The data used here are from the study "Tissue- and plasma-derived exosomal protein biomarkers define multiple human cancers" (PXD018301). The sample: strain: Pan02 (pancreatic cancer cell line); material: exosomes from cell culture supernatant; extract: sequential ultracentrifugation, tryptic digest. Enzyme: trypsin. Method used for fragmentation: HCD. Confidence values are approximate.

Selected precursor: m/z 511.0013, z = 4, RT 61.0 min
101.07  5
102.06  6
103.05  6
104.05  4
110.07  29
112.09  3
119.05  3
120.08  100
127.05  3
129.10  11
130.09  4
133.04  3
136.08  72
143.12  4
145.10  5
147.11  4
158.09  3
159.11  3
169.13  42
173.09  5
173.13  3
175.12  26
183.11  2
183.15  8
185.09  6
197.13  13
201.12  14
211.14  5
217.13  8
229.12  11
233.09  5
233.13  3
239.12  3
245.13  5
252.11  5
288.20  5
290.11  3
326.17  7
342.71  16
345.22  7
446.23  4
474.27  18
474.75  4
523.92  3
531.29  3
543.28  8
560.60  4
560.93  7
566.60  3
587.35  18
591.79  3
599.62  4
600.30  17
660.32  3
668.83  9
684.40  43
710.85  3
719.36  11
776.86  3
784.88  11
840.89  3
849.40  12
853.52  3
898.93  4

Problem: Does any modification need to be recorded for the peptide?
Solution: No, nothing to report.

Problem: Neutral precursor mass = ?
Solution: M = (m/z − 1.00728) × 4 = 2039.976 Da.

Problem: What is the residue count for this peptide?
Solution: Its length is 16 residues.

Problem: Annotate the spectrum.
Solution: 102.06 = immonium E, 104.05 = immonium M, 110.07 = immonium H, 112.09 = immonium R-NH3, 120.08 = immonium F, 158.09 = y(1)-NH3, 169.13 = int PV-CO, 175.12 = y(1), 197.13 = int PV, 201.12 = int VE-CO, 217.13 = a(2), 229.12 = int VE, 233.09 = int MT, 239.12 = int TH, 245.13 = b(2), 252.11 = int HN, 326.17 = int PVE, 446.23 = y(10)+++, 474.75 = y(7)++, 531.29 = y(4), 543.28 = y(8)++, 566.60 = y(13)+++, 591.79 = y(9)-NH3++, 599.62 = y(14)+++, 600.30 = y(9)++, 660.32 = y(10)-NH3++, 668.83 = y(10)++, 710.85 = y(11)-NH3++, 719.36 = y(11)++, 784.88 = y(12)++, 840.89 = y(13)-NH3++, 849.40 = y(13)++, 898.93 = y(14)++

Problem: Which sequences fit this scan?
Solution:
1. FPVEMTHNHNFRLNER (prob. 99%)

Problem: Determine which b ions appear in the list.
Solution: b2.

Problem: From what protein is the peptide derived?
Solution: Heparin cofactor 2 (SERPIND1, P05546, Homo sapiens), residues 303 to 318 (other genes whose proteins hold it: 1).

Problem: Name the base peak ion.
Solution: m/z 120.08, ion immonium F, the immonium ion of phenylalanine.